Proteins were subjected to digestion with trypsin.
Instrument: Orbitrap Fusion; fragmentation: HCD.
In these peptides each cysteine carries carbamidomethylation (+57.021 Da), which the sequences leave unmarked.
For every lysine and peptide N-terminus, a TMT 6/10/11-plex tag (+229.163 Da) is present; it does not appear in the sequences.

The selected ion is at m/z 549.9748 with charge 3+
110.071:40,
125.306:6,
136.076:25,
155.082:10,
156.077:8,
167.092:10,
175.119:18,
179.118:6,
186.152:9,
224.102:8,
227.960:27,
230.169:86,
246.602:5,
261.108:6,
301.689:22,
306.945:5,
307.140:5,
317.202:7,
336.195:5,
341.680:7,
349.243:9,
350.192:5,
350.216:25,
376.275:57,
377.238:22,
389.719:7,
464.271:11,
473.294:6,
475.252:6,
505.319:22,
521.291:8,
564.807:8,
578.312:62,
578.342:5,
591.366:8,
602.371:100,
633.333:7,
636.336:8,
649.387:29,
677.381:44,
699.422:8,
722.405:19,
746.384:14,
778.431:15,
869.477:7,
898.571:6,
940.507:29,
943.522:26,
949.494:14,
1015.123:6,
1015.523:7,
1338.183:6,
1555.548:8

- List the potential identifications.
  SFGGVTNGPPEK (prob. 99%)

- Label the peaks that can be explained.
  602.371 (y3), 230.169 (cleaved tag), 578.312 (b4), 376.275 (y1), 677.381 (b5), 649.387 (a5), 350.216 (y4(2+)), 505.319 (y2), 301.689 (y3(2+)), 778.431 (b6), 949.494 (b8), 464.271 (b2), 155.082 (internal-GP), 699.422 (y4), 521.291 (b3), 317.202 (b1)